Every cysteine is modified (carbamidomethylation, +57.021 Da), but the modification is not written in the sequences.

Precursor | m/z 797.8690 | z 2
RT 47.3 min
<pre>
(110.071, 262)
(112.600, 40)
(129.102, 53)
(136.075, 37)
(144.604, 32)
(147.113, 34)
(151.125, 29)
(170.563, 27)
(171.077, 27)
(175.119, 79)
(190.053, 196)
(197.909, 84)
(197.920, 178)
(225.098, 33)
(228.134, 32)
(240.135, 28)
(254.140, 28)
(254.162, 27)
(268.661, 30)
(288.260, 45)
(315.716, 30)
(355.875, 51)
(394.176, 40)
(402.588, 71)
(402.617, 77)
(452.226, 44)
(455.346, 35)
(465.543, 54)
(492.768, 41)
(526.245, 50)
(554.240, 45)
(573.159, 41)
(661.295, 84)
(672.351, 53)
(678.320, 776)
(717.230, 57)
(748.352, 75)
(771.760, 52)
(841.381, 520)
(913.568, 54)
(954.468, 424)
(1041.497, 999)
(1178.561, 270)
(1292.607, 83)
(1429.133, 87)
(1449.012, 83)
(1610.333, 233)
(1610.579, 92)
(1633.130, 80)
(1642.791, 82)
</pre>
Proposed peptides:
#1 [Acetyl]-M[Oxidation]LNHSLYPENYR - 0.99
Modified residues: acetylation on the N-terminus and oxidation on M1
Molecular formula: C70H103N19O22S
Calculated mass: 1593.7246 Da
Matched intensity: 66%
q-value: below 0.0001
Source protein: Nuclear transport factor 2 (Q15ES0)
Precursor neutral mass: 1593.723 Da
Annotated peaks:
<pre>
(110.071, 262) [Imm-H]
(112.600, 40) [unassigned]
(129.102, 53) [unassigned]
(136.075, 37) [Imm-Y]
(144.604, 32) [unassigned]
(147.113, 34) [unassigned]
(151.125, 29) [unassigned]
(170.563, 27) [unassigned]
(171.077, 27) [unassigned]
(175.119, 79) [y1+]
(190.053, 196) [b1+]
(197.909, 84) [unassigned]
(197.920, 178) [unassigned]
(225.098, 33) [HS internal]
(228.134, 32) [LN internal]
(240.135, 28) [unassigned]
(254.140, 28) [unassigned]
(254.162, 27) [unassigned]
(268.661, 30) [unassigned]
(288.260, 45) [unassigned]
(315.716, 30) [unassigned]
(355.875, 51) [unassigned]
(394.176, 40) [unassigned]
(402.588, 71) [unassigned]
(402.617, 77) [unassigned]
(452.226, 44) [y3+]
(455.346, 35) [unassigned]
(465.543, 54) [unassigned]
(492.768, 41) [unassigned]
(526.245, 50) [a4+]
(554.240, 45) [b4+]
(573.159, 41) [unassigned]
(661.295, 84) [y5-NH3+]
(672.351, 53) [unassigned]
(678.320, 776) [y5+]
(717.230, 57) [unassigned]
(748.352, 75) [unassigned]
(771.760, 52) [unassigned]
(841.381, 520) [y6+]
(913.568, 54) [unassigned]
(954.468, 424) [y7+]
(1041.497, 999) [y8+]
(1178.561, 270) [y9+]
(1292.607, 83) [y10+]
(1429.133, 87) [unassigned]
(1449.012, 83) [unassigned]
(1610.333, 233) [unassigned]
(1610.579, 92) [unassigned]
(1633.130, 80) [unassigned]
(1642.791, 82) [unassigned]
</pre>

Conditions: The biological material was derived from Schistosoma mansoni. Recorded for this sample: material: esophageal fragment of adult worm; time: adult, 45 days after mouse infection. The proteins had been digested by trypsin. Instrument of acquisition: Q Exactive HF.